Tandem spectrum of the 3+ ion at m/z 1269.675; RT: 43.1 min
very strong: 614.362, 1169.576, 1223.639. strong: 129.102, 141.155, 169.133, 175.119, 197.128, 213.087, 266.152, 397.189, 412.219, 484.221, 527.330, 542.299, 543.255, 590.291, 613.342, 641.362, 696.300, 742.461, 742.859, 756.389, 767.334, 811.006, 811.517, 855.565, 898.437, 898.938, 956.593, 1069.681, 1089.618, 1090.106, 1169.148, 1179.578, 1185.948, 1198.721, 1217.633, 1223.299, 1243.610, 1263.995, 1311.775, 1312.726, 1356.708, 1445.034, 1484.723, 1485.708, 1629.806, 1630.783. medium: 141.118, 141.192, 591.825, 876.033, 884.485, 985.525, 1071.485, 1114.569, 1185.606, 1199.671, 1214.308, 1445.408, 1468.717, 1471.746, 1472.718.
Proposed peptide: LLDRDATTVEELDASPSEDEPLVLELTLKSPAALR
Estimated probability: 0.90
PTMs: none
Molecular formula: C165H276N42O60
Calculated mass: 3805.9837 Da
Intensity explained: 34%
Backbone bonds with an ion: 16 of 34
Species: Akkermansia muciniphila
Observed mass: 3806.003 Da
Residues the ladder does not order: L1-D5, A6-V9, A14-S15, P16-E20, P21-V23, T27-L28, P31-L34
Matched peaks:
mz,ion
614.362,y6
898.938,b17-NH3++
898.437,b17-H2O++
742.461,y7
1263.995,p-NH3+++
956.593,y9
527.330,y5
1311.775,y12
1198.721,y11
175.119,y1
811.006,y15++
1243.610,b11
1629.806,b15
1069.681,y10
1089.618,y20++
1356.708,b12
1217.633,y23-NH3++
613.342,b5
985.525,b9
1114.569,b10
1471.746,b13

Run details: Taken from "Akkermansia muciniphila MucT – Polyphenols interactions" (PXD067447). The analysed material came from Akkermansia muciniphila ATCC BAA-835. Sample conditions: strain: MucT (ATCC BAA-835); material: cells; medium: basal medium; treatment: vehicle control; time: 21 h. Proteins were digested with trypsin. For these measurements the instrument was Orbitrap Exploris 480 and fragmentation was done by HCD.